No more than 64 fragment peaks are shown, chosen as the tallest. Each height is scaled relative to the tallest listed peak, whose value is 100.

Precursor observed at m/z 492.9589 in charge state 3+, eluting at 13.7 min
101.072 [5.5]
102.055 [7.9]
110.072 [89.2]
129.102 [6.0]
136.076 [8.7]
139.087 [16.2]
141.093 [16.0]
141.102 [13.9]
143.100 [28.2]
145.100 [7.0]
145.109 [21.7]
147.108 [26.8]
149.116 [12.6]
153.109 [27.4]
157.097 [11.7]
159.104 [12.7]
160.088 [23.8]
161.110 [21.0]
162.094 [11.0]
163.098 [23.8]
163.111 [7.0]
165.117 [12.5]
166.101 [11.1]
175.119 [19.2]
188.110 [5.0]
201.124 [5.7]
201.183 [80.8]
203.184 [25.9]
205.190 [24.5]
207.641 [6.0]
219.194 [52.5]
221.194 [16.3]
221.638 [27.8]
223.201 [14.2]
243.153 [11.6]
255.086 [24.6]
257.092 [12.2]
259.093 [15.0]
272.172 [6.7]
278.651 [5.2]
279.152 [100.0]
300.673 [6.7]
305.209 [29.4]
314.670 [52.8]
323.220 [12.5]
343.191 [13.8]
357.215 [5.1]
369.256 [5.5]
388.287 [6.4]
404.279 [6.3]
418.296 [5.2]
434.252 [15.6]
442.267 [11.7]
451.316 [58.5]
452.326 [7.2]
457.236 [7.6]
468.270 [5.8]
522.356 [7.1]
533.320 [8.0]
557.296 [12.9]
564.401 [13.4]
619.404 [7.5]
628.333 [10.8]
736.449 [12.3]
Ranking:
  (itraq8)-HDAIGDIK(itraq8)	99%
Elemental formula: C51[13C]14H109N17[15N]2O19 | Theoretical neutral mass: 1475.8558 Da | Error: -0.6 ppm | Explained intensity: 36% | Organism: Acanthochromis polyacanthus | Order not fixed by the main ion series: G5-D6
Annotation:
m/z 110.072: immonium H
m/z 221.638: b1^2+
m/z 279.152: b2^2+
m/z 305.209: tag ion
m/z 314.670: b3^2+
m/z 442.267: b1
m/z 451.316: y1
m/z 457.236: b6^2+
m/z 557.296: b2
m/z 564.401: y2
m/z 628.333: b3
m/z 736.449: y4

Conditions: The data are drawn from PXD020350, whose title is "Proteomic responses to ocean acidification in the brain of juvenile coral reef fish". The analysed material came from Acanthochromis polyacanthus. Sample conditions: material: whole brain; time: juvenile, 5 weeks old; extract: protein, tryptic peptides, SCX fractionated; mixed channels: control and elevated CO2 (short-term, long-term, inter-generational) for sensitive and tolerant parental phenotypes. The sample was digested using trypsin. Mass spectrometer: Q Exactive HF.